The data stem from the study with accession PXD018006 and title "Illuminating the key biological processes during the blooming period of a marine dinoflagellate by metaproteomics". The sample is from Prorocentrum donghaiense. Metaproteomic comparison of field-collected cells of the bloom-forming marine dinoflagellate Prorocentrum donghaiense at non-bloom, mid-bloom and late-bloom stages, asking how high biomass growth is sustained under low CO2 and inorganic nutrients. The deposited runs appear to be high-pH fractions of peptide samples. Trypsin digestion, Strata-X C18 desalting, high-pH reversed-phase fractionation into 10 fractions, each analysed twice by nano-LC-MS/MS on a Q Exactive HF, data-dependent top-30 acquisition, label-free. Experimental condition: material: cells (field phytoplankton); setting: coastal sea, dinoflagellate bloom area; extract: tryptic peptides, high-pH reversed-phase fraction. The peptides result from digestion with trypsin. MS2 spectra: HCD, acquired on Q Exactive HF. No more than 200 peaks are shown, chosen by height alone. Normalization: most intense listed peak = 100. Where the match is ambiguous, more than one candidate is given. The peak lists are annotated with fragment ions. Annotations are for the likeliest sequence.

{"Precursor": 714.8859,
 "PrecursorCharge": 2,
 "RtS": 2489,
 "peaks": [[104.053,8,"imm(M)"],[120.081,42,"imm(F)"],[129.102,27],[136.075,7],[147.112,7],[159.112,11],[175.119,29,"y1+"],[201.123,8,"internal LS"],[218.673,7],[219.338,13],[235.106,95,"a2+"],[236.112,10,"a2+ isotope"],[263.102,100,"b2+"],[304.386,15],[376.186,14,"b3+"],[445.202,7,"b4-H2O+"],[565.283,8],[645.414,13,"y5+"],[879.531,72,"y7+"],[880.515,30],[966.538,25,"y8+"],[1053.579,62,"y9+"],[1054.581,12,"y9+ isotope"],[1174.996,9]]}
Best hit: DFLSSPHMIIIR, probability 99%
Formula: C65H105N17O17S
Theoretical neutral mass: 1427.7595 Da
Mass error: -1.6 ppm
Cleavages seen: 6 of 11
Source protein: protein-synthesizing GTPase (PCOR1329_LOCUS14272, A0ABN9QS96)
Residues whose order the peaks leave open: D1-F2, P6-H7, M8-I11